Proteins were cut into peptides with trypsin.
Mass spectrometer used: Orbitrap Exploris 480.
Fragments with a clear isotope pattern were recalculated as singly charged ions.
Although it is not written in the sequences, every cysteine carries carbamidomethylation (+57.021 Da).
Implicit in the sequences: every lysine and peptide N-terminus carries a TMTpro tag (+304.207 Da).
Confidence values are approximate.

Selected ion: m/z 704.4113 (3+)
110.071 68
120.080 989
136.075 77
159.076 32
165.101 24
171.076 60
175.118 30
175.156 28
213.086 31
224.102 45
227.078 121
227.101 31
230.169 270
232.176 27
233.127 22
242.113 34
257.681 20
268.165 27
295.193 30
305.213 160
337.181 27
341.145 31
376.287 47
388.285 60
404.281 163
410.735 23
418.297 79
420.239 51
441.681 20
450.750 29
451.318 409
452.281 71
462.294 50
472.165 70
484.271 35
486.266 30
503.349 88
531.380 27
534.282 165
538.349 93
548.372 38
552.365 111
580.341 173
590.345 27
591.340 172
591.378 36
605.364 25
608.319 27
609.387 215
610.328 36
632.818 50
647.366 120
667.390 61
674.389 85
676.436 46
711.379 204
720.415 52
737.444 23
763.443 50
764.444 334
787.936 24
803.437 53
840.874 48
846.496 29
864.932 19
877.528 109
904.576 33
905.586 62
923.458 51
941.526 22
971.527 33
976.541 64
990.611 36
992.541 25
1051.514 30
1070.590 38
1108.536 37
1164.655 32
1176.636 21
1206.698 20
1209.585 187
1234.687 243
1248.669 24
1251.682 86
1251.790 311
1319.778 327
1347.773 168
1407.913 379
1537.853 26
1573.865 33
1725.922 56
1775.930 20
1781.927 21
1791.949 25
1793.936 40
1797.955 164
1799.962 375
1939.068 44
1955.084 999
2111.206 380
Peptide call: DMLRPAVFIPESK
Posterior probability: 0.99
Intensity explained: 36%
Backbone bonds with an ion: 7 of 12
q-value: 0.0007
Order taken from the database: M2-R4, P5-F8
Matched peaks:
451.318,y1
538.349,y2
667.390,y3
764.444,y4
877.528,y5
846.496,y12++
420.239,b1
410.735,b4++
1234.687,b8
1347.773,b9
674.389,b9++
1573.865,b11
803.437,b4-NH3
450.750,b5-NH3++
971.527,b6-NH3
486.266,b6-NH3++
1070.590,b7-NH3
1206.698,a8
1319.778,a9
2111.206,prec
268.165,internal PAV
120.080,immonium F
305.213,tag ion